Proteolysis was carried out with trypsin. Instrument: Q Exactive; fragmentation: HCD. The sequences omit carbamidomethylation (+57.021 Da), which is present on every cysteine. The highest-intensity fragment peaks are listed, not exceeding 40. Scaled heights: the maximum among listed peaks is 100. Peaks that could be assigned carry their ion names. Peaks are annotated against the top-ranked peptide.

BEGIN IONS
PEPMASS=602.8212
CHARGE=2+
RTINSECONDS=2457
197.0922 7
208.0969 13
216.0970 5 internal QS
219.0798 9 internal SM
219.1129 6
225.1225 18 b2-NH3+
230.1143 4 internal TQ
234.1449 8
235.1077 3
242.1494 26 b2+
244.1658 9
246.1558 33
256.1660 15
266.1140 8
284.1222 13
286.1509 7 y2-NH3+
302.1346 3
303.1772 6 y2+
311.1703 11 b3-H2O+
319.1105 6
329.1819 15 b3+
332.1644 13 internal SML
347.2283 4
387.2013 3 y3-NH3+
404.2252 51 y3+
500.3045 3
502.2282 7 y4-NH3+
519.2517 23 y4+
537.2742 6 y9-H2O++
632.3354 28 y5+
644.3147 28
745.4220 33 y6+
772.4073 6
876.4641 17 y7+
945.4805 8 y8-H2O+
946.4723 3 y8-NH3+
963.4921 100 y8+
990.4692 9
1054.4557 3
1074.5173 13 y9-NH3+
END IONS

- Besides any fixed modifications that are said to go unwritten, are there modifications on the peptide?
  None.

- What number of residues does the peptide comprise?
  A total of 10 residues.

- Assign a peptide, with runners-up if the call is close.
  LQSMLIDTQR (0.99)